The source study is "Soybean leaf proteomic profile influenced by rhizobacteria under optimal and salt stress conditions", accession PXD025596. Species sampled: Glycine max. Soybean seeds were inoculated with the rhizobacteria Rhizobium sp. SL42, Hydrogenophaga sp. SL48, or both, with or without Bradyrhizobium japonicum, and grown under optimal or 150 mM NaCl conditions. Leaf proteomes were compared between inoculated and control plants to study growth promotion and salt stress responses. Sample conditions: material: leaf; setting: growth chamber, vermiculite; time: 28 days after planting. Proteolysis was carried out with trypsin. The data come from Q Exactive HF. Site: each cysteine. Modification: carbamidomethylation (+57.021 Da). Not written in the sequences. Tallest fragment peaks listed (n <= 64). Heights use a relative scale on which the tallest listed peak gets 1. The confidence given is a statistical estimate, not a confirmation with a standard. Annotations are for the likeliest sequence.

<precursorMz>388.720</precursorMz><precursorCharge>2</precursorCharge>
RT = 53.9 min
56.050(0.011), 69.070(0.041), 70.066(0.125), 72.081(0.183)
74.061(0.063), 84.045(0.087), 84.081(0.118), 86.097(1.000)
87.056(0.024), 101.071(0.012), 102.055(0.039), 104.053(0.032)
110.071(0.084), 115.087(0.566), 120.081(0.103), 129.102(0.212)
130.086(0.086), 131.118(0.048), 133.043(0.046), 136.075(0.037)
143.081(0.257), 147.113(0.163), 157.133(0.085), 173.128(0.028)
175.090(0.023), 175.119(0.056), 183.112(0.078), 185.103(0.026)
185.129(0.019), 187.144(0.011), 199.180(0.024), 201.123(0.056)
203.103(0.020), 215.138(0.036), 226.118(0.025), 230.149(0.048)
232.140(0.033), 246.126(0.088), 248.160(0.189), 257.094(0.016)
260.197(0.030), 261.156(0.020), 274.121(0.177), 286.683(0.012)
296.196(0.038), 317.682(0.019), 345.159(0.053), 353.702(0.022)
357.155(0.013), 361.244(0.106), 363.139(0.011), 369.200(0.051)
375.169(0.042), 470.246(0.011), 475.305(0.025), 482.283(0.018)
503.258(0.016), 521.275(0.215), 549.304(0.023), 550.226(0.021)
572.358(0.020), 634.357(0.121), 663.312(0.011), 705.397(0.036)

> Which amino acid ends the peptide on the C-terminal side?
The residue is lysine (K).

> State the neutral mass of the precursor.
Neutral mass = 2 × (m/z − 1.00728) = 775.425 Da.

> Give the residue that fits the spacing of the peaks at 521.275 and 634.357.
The step is 113.082; leucine or isoleucine (L/I) has residue mass 113.084 and matches it.

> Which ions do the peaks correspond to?
147.11  y1
248.16  y2
361.24  y3
521.28  y4
634.36  y5
317.68  y5^2+
705.40  y6
143.08  b2
129.10  y1-18
130.09  y1-17
230.15  y2-18
115.09  a2
157.13  int AL-28
185.13  int AL
187.14  int LT-28
215.14  int LT
246.13  int LC-28
274.12  int LC
345.16  int ALC
375.17  int CLT
74.06  imm T
84.08  imm K-17
86.10  imm L/I
133.04  imm C(cam)

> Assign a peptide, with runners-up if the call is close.
AALCLTK
Confidence in the match: very high, 99%